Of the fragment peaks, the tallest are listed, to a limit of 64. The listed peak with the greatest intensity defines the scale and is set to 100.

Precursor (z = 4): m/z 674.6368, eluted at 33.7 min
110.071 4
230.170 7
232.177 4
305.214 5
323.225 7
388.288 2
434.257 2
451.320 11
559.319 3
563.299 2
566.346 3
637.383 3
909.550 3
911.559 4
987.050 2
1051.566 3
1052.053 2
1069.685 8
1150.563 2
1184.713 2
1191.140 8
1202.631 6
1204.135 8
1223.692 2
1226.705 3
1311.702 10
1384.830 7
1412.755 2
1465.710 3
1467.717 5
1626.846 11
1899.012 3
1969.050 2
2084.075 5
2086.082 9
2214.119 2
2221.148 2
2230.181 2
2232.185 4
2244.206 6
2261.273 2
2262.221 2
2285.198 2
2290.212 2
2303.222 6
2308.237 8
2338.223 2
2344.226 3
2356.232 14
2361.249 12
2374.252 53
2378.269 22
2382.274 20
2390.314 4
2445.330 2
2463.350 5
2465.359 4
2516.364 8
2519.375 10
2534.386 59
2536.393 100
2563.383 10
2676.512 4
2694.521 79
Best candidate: [TMTpro]-EESK[TMTpro]NDTVDK[TMTpro]ADK[TMTpro]
Estimated probability: 90%
Formula: C91[13C]28H199N21[15N]8O39 | Mass error: -0.0 ppm | Share of listed intensity explained: 11% | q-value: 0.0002
Peak labels:
110.071 4 ?
230.170 7 ?
232.177 4 ?
305.214 5 tag ion
323.225 7 ?
388.288 2 ?
434.257 2 b(1)
451.320 11 y(1)
559.319 3 ?
563.299 2 b(2)
566.346 3 y(2)
637.383 3 y(3)
909.550 3 ?
911.559 4 ?
987.050 2 ?
1051.566 3 ?
1052.053 2 ?
1069.685 8 y(4)
1150.563 2 ?
1184.713 2 y(5)
1191.140 8 ?
1202.631 6 ?
1204.135 8 ?
1223.692 2 ?
1226.705 3 ?
1311.702 10 b(6)
1384.830 7 y(7)
1412.755 2 b(7)
1465.710 3 ?
1467.717 5 ?
1626.846 11 b(9)
1899.012 3 ?
1969.050 2 ?
2084.075 5 ?
2086.082 9 ?
2214.119 2 ?
2221.148 2 ?
2230.181 2 ?
2232.185 4 ?
2244.206 6 ?
2261.273 2 ?
2262.221 2 ?
2285.198 2 ?
2290.212 2 ?
2303.222 6 ?
2308.237 8 ?
2338.223 2 ?
2344.226 3 ?
2356.232 14 ?
2361.249 12 ?
2374.252 53 ?
2378.269 22 ?
2382.274 20 ?
2390.314 4 ?
2445.330 2 ?
2463.350 5 ?
2465.359 4 ?
2516.364 8 ?
2519.375 10 ?
2534.386 59 ?
2536.393 100 ?
2563.383 10 ?
2676.512 4 ?
2694.521 79 ?

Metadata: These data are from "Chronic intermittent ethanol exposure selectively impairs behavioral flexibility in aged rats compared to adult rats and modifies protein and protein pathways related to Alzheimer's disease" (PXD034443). Species sampled: Rattus norvegicus. Experimental condition: material: hippocampus; time: aged (70 weeks old at start); tmt mix: ethanol gavage and water gavage rats; fraction: 22. Proteins were proteolysed with trypsin. Data acquired on Q Exactive HF.